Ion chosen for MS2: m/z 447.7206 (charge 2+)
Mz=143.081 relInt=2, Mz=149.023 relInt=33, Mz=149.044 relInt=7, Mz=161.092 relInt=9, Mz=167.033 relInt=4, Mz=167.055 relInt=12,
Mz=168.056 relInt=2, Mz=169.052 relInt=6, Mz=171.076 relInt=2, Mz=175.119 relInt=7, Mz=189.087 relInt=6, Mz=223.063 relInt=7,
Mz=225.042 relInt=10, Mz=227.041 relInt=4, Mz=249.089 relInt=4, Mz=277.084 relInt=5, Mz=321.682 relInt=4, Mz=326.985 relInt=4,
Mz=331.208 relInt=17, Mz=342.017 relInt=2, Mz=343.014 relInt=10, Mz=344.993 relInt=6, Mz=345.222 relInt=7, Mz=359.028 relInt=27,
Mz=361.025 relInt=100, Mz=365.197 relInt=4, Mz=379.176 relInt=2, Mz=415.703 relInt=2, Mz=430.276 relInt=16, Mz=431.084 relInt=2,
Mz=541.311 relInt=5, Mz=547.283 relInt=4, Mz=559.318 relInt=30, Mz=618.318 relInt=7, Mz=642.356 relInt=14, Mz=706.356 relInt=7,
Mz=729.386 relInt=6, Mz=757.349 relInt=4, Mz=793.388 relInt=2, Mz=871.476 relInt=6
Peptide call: TSM(+15.99)EVGVR [confident, 99%]
PTMs: oxidation on M3
Chemical formula: C35H63N11O14S
Precursor error: -1.1 ppm
Intensity explained: 29%
Bonds covered: 6 of 7
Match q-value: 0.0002
Peaks accounted for: 175.119 y1 +R, 331.208 y3 +GV, 430.276 y4 +V, 559.318 y5 +E, 706.356 y6 +M(+15.99), 793.388 y7 +S, 189.087 b2 +TS, 541.311 y5-H2O, 642.356 y6-CH4SO, 729.386 y7-CH4SO, 171.076 b2-H2O, 161.092 a2

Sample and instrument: Sample conditions: organism: Bdellovibrio bacteriovorus; material: cells; extract: whole cell extract; method: Q Exactive, HCD, 120 min gradient. Cleaved with trypsin. Fragmentation technique: HCD.